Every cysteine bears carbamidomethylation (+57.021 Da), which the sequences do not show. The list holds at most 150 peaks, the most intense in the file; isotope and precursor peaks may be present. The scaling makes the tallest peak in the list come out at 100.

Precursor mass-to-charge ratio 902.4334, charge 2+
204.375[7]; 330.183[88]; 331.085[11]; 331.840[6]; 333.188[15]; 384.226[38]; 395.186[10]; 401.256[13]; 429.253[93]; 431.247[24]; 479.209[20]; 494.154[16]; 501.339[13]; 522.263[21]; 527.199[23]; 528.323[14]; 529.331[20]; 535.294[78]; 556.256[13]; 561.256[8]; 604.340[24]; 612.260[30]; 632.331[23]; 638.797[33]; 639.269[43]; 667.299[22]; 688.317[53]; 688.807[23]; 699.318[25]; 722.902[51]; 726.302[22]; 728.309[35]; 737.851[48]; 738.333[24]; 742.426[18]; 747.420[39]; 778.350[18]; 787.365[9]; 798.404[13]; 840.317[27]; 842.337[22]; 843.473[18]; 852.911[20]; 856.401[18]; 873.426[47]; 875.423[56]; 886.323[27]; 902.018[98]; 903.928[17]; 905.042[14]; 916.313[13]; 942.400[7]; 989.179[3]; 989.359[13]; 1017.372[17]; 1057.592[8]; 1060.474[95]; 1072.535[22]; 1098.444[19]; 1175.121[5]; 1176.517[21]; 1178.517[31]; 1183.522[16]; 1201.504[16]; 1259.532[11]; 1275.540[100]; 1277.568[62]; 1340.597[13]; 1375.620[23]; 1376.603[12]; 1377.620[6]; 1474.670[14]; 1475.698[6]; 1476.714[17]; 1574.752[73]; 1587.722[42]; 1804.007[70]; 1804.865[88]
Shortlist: {"VMVVVTDGESHDGSMLK": "90%"}
Formula: C75H126N20O27S2
Mass error: -1.1 ppm
Explained intensity: 25%
Cleavages seen: 7 of 16
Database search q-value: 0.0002
Source protein: Integrin alpha-2 (ITGA2, P17301)
Position in protein: 277-293
Taxon: Homo sapiens
Stretches of unproven order: M2-V3, T6-D7, G8-S10, H11-D12, G13-K17
Peaks accounted for:
330.18	b3
401.26	a4
429.25	b4
528.32	b5
535.29	y5
688.32	y13 2+
737.85	y14 2+
787.37	y7
852.91	y16 2+
856.40	y8-H2O
1060.47	y10
1259.53	y12-NH3
1375.62	y13
1474.67	y14

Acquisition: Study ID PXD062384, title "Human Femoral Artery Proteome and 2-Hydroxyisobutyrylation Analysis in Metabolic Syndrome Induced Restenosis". The origin of the sample is Homo sapiens. The protease used was trypsin. Run on timsTOF Pro. Note that fragments of known charge are reported as if singly charged.